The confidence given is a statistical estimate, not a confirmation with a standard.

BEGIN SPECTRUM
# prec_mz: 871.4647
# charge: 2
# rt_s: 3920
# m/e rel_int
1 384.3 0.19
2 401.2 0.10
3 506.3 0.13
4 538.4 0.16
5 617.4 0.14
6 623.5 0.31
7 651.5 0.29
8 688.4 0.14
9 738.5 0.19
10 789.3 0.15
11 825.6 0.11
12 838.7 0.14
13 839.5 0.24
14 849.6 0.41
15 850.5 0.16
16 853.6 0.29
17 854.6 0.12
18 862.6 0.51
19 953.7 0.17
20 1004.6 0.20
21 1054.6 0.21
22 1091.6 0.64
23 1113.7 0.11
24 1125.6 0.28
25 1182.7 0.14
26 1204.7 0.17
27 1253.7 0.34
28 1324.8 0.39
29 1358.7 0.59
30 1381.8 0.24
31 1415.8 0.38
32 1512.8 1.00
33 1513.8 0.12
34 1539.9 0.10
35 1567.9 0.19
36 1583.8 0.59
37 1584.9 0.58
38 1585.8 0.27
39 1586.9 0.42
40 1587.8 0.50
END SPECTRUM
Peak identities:
- b2, 384.3
- y3-17, 401.2
- b4, 538.4
- y6, 617.4
- a5, 623.5
- b5, 651.5
- y7, 688.4
- b6, 738.5
- y8, 789.3
- b7, 825.6
- prec-18^2, 862.6
- b8, 953.7
- y10, 1004.6
- b9, 1054.6
- y11, 1091.6
- b10, 1125.6
- b11, 1182.7
- y12, 1204.7
- b12, 1253.7
- b13, 1324.8
- y14, 1358.7
- b14, 1381.8
- y15, 1415.8
- b15, 1567.9
Hits:
1. (tmt)-PGPGLSSQTAGAAGWR (0.99)
Modified residues: a TMT 6/10/11-plex tag on the N-terminus
Monoisotopic mass: 1740.9110 Da
Error: +2.2 ppm
Intensity explained: 55%
Cleavages seen: 14 of 15
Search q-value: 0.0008
Residues the ladder does not order: P3-G4

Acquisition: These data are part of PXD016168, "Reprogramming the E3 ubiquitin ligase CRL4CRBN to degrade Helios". The biological material was derived from Homo sapiens. Enzymatic digestion was performed using trypsin. MS instrument: Orbitrap Fusion Lumos | fragmentation: CID. Fragment masses are of low resolution, good to about 0.5 m/z.